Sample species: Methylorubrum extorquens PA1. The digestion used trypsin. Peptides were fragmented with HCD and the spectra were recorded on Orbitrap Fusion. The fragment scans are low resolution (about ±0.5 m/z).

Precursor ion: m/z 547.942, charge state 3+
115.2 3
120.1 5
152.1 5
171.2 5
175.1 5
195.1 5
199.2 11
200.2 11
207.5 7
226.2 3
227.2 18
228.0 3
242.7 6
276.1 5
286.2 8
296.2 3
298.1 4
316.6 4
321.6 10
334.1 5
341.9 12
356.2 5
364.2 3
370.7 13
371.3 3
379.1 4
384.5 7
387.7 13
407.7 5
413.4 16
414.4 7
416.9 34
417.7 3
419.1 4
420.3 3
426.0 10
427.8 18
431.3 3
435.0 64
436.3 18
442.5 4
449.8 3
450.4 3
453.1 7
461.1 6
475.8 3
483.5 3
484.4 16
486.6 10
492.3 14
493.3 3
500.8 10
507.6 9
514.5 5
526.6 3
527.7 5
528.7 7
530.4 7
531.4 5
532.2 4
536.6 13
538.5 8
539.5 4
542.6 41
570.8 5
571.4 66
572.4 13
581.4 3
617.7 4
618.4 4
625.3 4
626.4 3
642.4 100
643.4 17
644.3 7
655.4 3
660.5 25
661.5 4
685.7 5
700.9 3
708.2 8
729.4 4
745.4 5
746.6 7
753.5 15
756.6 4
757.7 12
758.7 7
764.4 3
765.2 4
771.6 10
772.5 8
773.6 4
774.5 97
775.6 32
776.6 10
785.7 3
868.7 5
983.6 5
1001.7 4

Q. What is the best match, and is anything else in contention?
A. NLRFENPEASAHTR
Probability correct: 99%

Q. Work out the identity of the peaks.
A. {"120.1": "imm. F", "286.2": "y5^2+", "413.4": "y3", "426.0": "y8-18^2+", "435.0": "y8^2+", "436.3": "b7^2+", "484.4": "y4", "500.8": "b8^2+", "536.6": "b9^2+", "571.4": "y5", "572.4": "y5 13C", "642.4": "y6", "660.5": "b5", "661.5": "b5 13C", "753.5": "y7-18", "771.6": "y7", "774.5": "b6", "775.6": "b6 13C"}

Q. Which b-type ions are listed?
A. b5, b6, b7, b8 and b9.

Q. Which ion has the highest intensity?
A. The identity of the m/z 642.4 peak is y6: the last 6 residues (ASAHTR), charge 1+.

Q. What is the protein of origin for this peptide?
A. Xanthine dehydrogenase family protein molybdopterin-binding subunit (KEC54_26000, A0AAX3WDQ1), residues 532 to 545; number of other genes with the same peptide: 2.